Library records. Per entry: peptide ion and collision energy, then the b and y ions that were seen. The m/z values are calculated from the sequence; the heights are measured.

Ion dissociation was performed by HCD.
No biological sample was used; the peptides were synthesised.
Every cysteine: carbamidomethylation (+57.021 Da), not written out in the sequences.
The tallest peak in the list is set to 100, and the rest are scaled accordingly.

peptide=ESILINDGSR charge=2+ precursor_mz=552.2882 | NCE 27
<pre>
175.119,1 [y1]
217.082,12 [b2]
262.151,1 [y2]
319.172,13 [y3]
330.166,21 [b3]
331.167,4 [y6^2+]
387.709,9 [y7^2+]
434.199,10 [y4]
443.250,12 [b4]
444.251,10 [y8^2+]
487.767,1 [y9^2+]
548.242,100 [y5]
556.334,2 [b5]
661.326,97 [y6]
774.410,69 [y7]
785.404,1 [b7]
887.495,12 [y8]
974.527,2 [y9]
</pre>

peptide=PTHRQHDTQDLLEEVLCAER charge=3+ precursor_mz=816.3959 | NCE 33
<pre>
175.119,16 [y1]
199.108,2 [b2]
375.199,3 [y3]
436.710,18 [b7^2+]
487.234,4 [b8^2+]
535.229,13 [y4]
551.263,10 [b9^2+]
608.776,100 [b10^2+]
620.326,4 [b5]
648.313,25 [y5]
665.318,33 [b11^2+]
721.860,17 [b12^2+]
747.382,19 [y6]
786.382,13 [b13^2+]
850.903,12 [b14^2+]
872.412,11 [b7]
876.424,29 [y7]
973.460,10 [b8]
1005.467,51 [y8]
1118.551,31 [y9]
1175.564,5 [y19^2+]
1216.545,5 [b10]
1231.635,9 [y10]
</pre>

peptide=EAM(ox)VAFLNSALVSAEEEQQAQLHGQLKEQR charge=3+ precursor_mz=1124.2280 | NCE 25
<pre>
175.119,7 [y1]
201.087,8 [b2]
303.178,8 [y2]
348.122,48 [b3]
447.191,20 [b4]
518.228,27 [b5]
665.296,17 [b6]
673.399,8 [y5]
778.380,11 [b7]
858.479,15 [y7]
995.538,17 [y8]
1011.504,13 [y17^2+]
1050.492,5 [b10]
1055.020,42 [y18^2+]
1104.554,28 [y19^2+]
1108.622,7 [y9]
1161.096,24 [y20^2+]
1196.614,30 [y21^2+]
1240.130,34 [y22^2+]
1297.152,100 [y23^2+]
1353.694,79 [y24^2+]
1427.228,91 [y25^2+]
1462.747,55 [y26^2+]
1512.281,24 [y27^2+]
1692.878,6 [y14]
</pre>

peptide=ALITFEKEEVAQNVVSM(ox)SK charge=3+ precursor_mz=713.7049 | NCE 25
<pre>
147.113,7 [y1]
185.128,48 [b2]
234.145,7 [y2]
298.213,24 [b3]
381.180,7 [y3]
390.700,3 [y7^2+]
399.260,16 [b4]
454.729,14 [y8^2+]
468.212,41 [y4]
490.247,7 [y9^2+]
531.279,11 [b9^2+]
539.782,3 [y10^2+]
546.329,4 [b5]
567.281,100 [y5]
580.814,9 [b10^2+]
616.332,9 [b11^2+]
666.349,28 [y6]
675.371,6 [b6]
680.361,12 [b12^2+]
732.872,7 [y13^2+]
737.383,22 [b13^2+]
780.392,39 [y7]
786.917,18 [b14^2+]
797.393,12 [y14^2+]
870.927,18 [y15^2+]
908.451,19 [y8]
921.451,47 [y16^2+]
932.509,4 [b8]
977.993,32 [y17^2+]
979.488,24 [y9]
1061.551,21 [b9]
1160.620,18 [b10]
1231.657,13 [b11]
</pre>

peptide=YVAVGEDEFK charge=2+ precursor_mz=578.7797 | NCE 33
<pre>
147.113,14 [y1]
263.139,65 [b2]
294.181,16 [y2]
334.176,34 [b3]
412.195,1 [y7^2+]
423.224,9 [y3]
447.714,1 [y8^2+]
538.251,11 [y4]
619.309,1 [b6]
667.293,4 [y5]
724.315,52 [y6]
823.383,28 [y7]
894.420,100 [y8]
993.489,7 [y9]
</pre>

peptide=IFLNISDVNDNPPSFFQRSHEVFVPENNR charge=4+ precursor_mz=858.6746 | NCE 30
<pre>
175.119,27 [y1]
261.160,100 [b2]
374.244,14 [b3]
403.205,10 [y3]
488.287,25 [b4]
629.300,65 [y5]
728.369,15 [y6]
729.696,52 [y18^3+]
742.374,9 [y12^2+]
853.087,11 [b22^3+]
875.437,34 [y7]
879.937,16 [y14^2+]
953.471,11 [y15^2+]
974.505,20 [y8]
996.987,13 [y16^2+]
1010.498,10 [b26^3+]
1045.514,80 [y17^2+]
1048.512,13 [b27^3+]
1086.526,16 [b28^3+]
1094.040,94 [y18^2+]
1103.548,19 [y9]
1131.568,13 [b10]
1151.062,26 [y19^2+]
1208.575,13 [y20^2+]
1265.597,24 [y21^2+]
</pre>

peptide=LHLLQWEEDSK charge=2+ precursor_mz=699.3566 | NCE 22
<pre>
234.145,22 [y2]
251.150,83 [b2]
349.172,7 [y3]
364.234,46 [b3]
477.318,17 [b4]
478.214,7 [y4]
605.377,14 [b5]
607.257,6 [y5]
642.815,55 [y10^2+]
791.456,7 [b6]
793.336,18 [y6]
920.499,5 [b7]
921.395,22 [y7]
1034.479,52 [y8]
1049.542,7 [b8]
1147.563,100 [y9]
1164.568,22 [b9]
1251.600,3 [b10]
</pre>

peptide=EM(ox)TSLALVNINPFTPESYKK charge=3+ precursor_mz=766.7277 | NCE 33
<pre>
147.113,9 [y1]
275.208,9 [y2]
277.085,21 [b2]
376.203,6 [y6^2+]
378.133,6 [b3]
426.727,2 [y7^2+]
438.271,6 [y3]
465.165,3 [b4]
500.261,2 [y8^2+]
525.303,13 [y4]
548.787,24 [y9^2+]
578.249,7 [b5]
605.809,8 [y10^2+]
649.286,16 [b6]
654.346,3 [y5]
662.351,2 [y11^2+]
719.372,4 [y12^2+]
751.398,72 [y6]
762.370,24 [b7]
768.906,5 [y13^2+]
825.448,6 [y14^2+]
852.446,34 [y7]
860.967,8 [y15^2+]
861.439,15 [b8]
917.509,5 [y16^2+]
961.025,2 [y17^2+]
975.482,9 [b9]
999.515,14 [y8]
1011.549,3 [y18^2+]
1088.566,2 [b10]
1096.567,100 [y9]
1210.610,39 [y10]
1323.694,8 [y11]
1437.737,14 [y12]
1536.806,4 [y13]
</pre>